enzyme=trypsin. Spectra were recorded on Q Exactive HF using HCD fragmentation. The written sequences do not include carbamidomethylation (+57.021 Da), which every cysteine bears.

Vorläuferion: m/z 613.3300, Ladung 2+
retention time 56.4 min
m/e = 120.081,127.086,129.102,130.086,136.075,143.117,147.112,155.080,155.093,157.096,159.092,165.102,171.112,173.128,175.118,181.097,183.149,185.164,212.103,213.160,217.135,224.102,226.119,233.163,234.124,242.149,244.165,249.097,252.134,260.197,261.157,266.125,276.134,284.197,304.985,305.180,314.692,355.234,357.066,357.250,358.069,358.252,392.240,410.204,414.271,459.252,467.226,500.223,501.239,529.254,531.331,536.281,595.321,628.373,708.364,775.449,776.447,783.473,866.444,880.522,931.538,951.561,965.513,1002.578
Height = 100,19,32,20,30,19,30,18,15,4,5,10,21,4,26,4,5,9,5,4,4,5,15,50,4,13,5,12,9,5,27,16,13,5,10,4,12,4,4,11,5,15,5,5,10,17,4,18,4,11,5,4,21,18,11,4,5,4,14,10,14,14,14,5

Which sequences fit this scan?
FIVSATAFQNK - secure

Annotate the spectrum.
120.081 → Imm-F
233.163 → a2
129.102 → y1-H2O
147.112 → y1
261.157 → b2
130.086 → y1-NH3
965.513 → b9
866.444 → y8
708.364 → y6
536.281 → y4